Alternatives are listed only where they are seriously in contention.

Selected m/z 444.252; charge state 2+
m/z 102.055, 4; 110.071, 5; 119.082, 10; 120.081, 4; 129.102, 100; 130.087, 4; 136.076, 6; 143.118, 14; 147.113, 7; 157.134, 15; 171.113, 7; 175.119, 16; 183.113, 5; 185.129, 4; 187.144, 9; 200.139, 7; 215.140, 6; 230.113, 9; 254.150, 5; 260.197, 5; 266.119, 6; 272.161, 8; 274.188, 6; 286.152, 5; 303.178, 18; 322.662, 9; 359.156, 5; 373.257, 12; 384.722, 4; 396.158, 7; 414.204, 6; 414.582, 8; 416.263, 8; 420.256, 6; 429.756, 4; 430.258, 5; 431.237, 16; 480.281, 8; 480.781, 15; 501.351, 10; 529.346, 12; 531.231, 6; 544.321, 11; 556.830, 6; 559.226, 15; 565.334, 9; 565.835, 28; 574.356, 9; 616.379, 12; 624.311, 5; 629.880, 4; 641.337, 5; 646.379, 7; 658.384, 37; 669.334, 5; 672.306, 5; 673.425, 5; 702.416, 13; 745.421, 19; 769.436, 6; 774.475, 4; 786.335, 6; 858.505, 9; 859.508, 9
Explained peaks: 658.384: y6 | 303.178: y3 | 175.119: y1 | 529.346: y5 | 230.113: b2 | 416.263: y4 | 286.152: y3-NH3 | 359.156: b3 | 102.055: imm. E | 384.722: y7-H2O++
First choice: TQELLGAR [0.99]
Modifications: none | Formula: C37H66N12O13 | Monoisotopic mass: 886.4872 Da | Bonds covered: 5 of 7 | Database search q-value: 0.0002 | Taxon: Cellulophaga lytica | Measured neutral mass: 886.489 Da
Likely interfering peptide: AKGLTLEDKVVR, charge 3, m/z 443.60; its peaks: 200.139: b2 | 274.188: y2 | 373.257: y3 | 501.351: y4 | 616.379: y5 | 745.421: y6 | 858.505: y7

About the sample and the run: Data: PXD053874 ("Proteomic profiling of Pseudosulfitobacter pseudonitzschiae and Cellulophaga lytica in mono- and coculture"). Species listed for the study: Cellulophaga lytica and Pseudosulfitobacter pseudonitzschiae. The study examines how coculture on agar affects the proteomes of the marine bacteria Pseudosulfitobacter pseudonitzschiae SW and Cellulophaga lytica PlyA2, which interact through microbial hitchhiking. Monocultures of each strain and cocultures were grown on rich marine agar, with four biological replicate plates per condition, and analysed by label-free shotgun proteomics. Sample conditions: material: cells from agar colonies; medium: RMAR agar (1.2% agar). The digesting enzyme was trypsin. MS2 spectra: HCD, acquired on Orbitrap Exploris 480.